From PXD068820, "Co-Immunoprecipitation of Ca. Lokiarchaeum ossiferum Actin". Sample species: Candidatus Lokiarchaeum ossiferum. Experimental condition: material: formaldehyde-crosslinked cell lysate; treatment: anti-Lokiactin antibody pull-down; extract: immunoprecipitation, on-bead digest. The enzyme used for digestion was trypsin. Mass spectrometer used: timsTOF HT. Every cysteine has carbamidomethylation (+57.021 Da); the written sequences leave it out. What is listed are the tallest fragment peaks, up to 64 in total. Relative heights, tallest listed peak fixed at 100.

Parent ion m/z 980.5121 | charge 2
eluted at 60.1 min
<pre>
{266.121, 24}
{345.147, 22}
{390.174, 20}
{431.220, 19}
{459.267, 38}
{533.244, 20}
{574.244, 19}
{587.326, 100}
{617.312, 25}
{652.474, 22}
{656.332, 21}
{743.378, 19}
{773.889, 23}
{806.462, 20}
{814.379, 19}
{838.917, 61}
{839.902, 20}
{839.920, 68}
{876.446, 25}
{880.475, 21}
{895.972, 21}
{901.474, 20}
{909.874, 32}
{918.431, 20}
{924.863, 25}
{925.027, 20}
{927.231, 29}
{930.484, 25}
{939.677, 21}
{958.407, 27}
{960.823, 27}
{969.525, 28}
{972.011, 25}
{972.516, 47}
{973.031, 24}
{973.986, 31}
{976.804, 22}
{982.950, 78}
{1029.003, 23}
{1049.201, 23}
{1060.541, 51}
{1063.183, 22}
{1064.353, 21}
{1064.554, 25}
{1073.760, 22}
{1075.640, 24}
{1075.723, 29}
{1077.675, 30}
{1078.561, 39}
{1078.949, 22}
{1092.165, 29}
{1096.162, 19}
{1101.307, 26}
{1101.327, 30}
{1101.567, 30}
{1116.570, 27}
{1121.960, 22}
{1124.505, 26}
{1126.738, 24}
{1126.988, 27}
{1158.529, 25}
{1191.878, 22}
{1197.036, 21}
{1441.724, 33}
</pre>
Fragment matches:
y5: 587.326
y15^2: 838.917
y4: 459.267
b7-NH3: 656.332
b9: 901.474
Match: LGIFGGQDLEETIQNGIR
Confidence: 90%
Elemental formula: C85H138N24O29
Error: +1.8 ppm
Share of listed intensity explained: 13%
Protein's organism: Candidatus Lokiarchaeum
Observed mass: 1959.010 Da
Residues whose order the peaks leave open: L1-I3, F4-L9, E10-I13, N15-R18